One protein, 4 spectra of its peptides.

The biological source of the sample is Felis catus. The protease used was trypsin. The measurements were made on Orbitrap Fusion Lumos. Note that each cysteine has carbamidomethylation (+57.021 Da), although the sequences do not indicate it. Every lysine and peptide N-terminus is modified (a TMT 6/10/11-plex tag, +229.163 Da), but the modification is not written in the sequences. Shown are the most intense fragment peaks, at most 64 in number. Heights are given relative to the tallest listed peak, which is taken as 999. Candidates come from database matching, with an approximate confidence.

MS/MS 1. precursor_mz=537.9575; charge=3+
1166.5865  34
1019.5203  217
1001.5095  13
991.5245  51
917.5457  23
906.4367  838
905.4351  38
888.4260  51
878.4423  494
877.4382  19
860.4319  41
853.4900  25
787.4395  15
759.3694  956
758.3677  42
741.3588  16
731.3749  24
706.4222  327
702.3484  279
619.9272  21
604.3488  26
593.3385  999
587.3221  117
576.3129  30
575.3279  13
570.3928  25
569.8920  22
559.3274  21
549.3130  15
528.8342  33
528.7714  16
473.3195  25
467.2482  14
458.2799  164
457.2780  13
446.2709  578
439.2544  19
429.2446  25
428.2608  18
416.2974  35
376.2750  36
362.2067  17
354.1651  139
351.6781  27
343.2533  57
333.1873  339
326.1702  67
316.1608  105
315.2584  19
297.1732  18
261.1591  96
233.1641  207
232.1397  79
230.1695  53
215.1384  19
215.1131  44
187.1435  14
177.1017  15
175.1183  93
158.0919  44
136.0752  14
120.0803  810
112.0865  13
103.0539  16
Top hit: LDEDGFLFITGR, 0.99
Peaks accounted for: y1 (175.1183); y2 (232.1397); y3 (333.1873); y4 (446.2709); y5 (593.3385); y5(2+) (297.1732); y6 (706.4222); y7 (853.4900); b1 (343.2533); b2 (458.2799); b3 (587.3221); b4 (702.3484); b5 (759.3694); b6 (906.4367); b7 (1019.5203); b8 (1166.5865); y1-NH3 (158.0919); y2-NH3 (215.1131); y3-NH3 (316.1608); y4-H2O (428.2608); y4-NH3 (429.2446); y5-H2O (575.3279); y5-NH3 (576.3129); b5-H2O (741.3588); b6-H2O (888.4260); b7-H2O (1001.5095); a1 (315.2584); a3 (559.3274); a5 (731.3749); a6 (878.4423); a7 (991.5245); int IT-CO (187.1435); int IT (215.1384); int FL-CO (233.1641); int FL (261.1591); int FIT (362.2067); imm. R-NH3 (112.0865); imm. F (120.0803); cleaved tag (230.1695)

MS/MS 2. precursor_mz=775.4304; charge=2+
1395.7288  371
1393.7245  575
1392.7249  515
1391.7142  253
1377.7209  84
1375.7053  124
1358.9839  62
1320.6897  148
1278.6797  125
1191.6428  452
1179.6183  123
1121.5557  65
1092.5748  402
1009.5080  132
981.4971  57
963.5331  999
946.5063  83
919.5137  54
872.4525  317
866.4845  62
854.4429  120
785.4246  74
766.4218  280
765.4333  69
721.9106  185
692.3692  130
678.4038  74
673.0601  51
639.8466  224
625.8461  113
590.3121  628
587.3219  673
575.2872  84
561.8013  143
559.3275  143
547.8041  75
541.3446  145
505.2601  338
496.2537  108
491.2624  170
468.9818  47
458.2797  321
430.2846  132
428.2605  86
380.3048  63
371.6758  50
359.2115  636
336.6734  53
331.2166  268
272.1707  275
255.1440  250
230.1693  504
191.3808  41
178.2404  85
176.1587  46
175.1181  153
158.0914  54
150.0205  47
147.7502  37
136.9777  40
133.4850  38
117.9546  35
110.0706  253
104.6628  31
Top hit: EVEPTSHLGVPR, 0.99
Peaks accounted for: y1 (175.1181); y2 (272.1707); y4 (428.2605); y5 (541.3446); y6 (678.4038); y7 (765.4333); y8 (866.4845); y9 (963.5331); y10 (1092.5748); y11 (1191.6428); b1 (359.2115); b2 (458.2797); b3 (587.3219); b5 (785.4246); b6 (872.4525); b7 (1009.5080); b7(2+) (505.2601); b8(2+) (561.8013); b9 (1179.6183); b9(2+) (590.3121); b10 (1278.6797); b10(2+) (639.8466); y1-NH3 (158.0914); y2-NH3 (255.1440); y9-NH3 (946.5063); b6-H2O (854.4429); b7-H2O(2+) (496.2537); a1 (331.2166); a2 (430.2846); a3 (559.3275); precursor-H2O(2+) (766.4218); imm. H (110.0706); cleaved tag (230.1693)

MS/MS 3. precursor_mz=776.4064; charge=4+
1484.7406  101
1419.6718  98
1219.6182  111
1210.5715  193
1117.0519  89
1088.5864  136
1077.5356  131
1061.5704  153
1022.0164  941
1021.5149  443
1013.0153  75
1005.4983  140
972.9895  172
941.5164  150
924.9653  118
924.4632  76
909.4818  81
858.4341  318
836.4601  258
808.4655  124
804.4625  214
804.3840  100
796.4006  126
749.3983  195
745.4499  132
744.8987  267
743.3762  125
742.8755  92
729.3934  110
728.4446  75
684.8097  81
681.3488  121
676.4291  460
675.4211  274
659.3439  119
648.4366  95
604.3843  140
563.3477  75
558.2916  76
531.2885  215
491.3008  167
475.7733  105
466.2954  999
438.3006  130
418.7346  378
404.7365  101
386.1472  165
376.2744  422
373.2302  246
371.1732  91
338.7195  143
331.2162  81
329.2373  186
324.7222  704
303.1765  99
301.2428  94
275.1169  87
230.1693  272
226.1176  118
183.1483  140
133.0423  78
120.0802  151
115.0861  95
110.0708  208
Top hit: VHPICPQPPYTVHQMFHEALDK, 0.99
Peaks accounted for: y1 (376.2744); y2 (491.3008); y3 (604.3843); y4 (675.4211); y5 (804.4625); y6 (941.5164); y7 (1088.5864); y8 (1219.6182); y10 (1484.7406); y10(2+) (742.8755); y13(2+) (924.4632); y14(2+) (972.9895); y15(2+) (1021.5149); y15(3+) (681.3488); b1 (329.2373); b2 (466.2954); b3 (563.3477); b4 (676.4291); b4(2+) (338.7195); b5 (836.4601); b5(2+) (418.7346); b7 (1061.5704); b7(2+) (531.2885); a1 (301.2428); a2 (438.3006); a4 (648.4366); a5 (808.4655); int PQ (226.1176); int PIC (371.1732); int CPQ (386.1472); int PPYTV (558.2916); imm. H (110.0708); imm. F (120.0802); imm. C(cam) (133.0423); cleaved tag (230.1693); y10(2+) 13C (743.3762); y13(2+) 13C (924.9653); y15(2+) 13C (1022.0164)

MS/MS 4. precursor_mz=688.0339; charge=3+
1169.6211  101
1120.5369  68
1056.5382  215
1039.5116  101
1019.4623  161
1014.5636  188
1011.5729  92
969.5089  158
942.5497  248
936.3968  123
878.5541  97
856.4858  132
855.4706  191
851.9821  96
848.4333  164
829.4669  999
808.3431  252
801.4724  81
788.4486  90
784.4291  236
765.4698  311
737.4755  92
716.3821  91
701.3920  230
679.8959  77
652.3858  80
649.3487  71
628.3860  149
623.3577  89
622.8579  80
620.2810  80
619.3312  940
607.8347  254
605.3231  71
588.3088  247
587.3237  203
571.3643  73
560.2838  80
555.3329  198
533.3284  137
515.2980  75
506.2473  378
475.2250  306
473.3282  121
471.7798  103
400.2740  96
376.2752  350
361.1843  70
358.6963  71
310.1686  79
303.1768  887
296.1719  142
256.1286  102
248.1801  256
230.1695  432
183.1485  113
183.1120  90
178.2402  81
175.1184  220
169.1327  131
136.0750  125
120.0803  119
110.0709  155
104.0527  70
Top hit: M(ox)ELPIISNAM(ox)LIGDQR, 0.99
Peaks accounted for: y1 (175.1184); y2 (303.1768); y4 (475.2250); y5 (588.3088); y6 (701.3920); y7 (848.4333); y10 (1120.5369); b2 (506.2473); b3 (619.3312); b4 (716.3821); b5 (829.4669); b6 (942.5497); y7-CH4SO (784.4291); y8-CH4SO (855.4706); y9-CH4SO (969.5089); y10-CH4SO (1056.5382); y11-CH4SO (1169.6211); b3-CH4SO (555.3329); b4-CH4SO (652.3858); b5-CH4SO (765.4698); b6-CH4SO (878.5541); b7-H2O (1011.5729); a5 (801.4724); imm. M (104.0527); cleaved tag (230.1695)

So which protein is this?
Long-chain-fatty-acid--CoA ligase ACSBG1 (ACSBG1, A0ABI7Z3X1).

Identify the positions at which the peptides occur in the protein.
VHPICPQPPYTVHQMFHEALDK (162-183), EVEPTSHLGVPR (434-445), LDEDGFLFITGR (622-633), MELPIISNAMLIGDQR (657-672).

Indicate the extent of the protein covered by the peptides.
Of the 792 residues in the protein, the peptides cover 62, or 8%.